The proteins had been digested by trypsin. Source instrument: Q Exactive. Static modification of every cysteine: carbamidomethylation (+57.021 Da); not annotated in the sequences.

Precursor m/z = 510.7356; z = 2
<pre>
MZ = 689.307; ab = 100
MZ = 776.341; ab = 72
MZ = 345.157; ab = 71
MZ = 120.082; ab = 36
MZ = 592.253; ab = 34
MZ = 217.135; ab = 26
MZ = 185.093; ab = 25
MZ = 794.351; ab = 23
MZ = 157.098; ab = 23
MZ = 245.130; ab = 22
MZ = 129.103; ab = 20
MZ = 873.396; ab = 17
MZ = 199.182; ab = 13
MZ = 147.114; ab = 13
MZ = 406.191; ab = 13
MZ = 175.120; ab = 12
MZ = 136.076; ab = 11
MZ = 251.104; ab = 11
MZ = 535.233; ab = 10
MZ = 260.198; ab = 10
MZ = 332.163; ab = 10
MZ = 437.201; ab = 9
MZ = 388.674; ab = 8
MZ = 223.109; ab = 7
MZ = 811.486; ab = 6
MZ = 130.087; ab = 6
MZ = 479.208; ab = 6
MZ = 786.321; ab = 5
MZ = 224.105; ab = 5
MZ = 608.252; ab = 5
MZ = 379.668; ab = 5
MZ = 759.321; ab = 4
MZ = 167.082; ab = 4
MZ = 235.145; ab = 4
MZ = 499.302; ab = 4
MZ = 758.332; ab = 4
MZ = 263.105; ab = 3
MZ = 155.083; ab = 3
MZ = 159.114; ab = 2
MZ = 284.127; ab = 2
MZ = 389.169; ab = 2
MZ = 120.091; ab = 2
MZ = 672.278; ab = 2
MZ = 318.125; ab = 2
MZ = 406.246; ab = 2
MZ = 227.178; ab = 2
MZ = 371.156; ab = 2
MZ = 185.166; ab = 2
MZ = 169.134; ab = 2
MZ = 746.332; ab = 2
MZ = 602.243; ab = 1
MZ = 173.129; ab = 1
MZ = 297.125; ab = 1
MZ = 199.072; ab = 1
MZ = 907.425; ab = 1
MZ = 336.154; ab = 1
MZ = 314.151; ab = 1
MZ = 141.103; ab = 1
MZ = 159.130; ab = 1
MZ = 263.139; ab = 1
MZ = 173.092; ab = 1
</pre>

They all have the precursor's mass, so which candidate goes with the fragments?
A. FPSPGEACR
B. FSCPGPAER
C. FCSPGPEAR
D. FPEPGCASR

The answer is A. How many b and y ions does each candidate match? 12 for A, 3 for B, 3 for C and 7 for D.

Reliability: very high
Interpreted peaks: imm(F) = 120.082; internal PG = 155.083; internal PS-CO = 157.098; internal PS-H2O = 167.082; y1 = 175.120; internal PS = 185.093; a2 = 217.135; b2 = 245.130; internal PGE = 284.127; b3-H2O = 314.151; y2-NH3 = 318.125; b3 = 332.163; y6-H2O(2+) = 336.154; y6(2+) = 345.157; internal SPGE = 371.156; y7-H2O(2+) = 379.668; y7(2+) = 388.674; y3 = 406.191; y8(2+) = 437.201; y4 = 535.233; y5 = 592.253; y6-NH3 = 672.278; y6 = 689.307; y7-H2O = 758.332; y7-NH3 = 759.321; y7 = 776.341; y8 = 873.396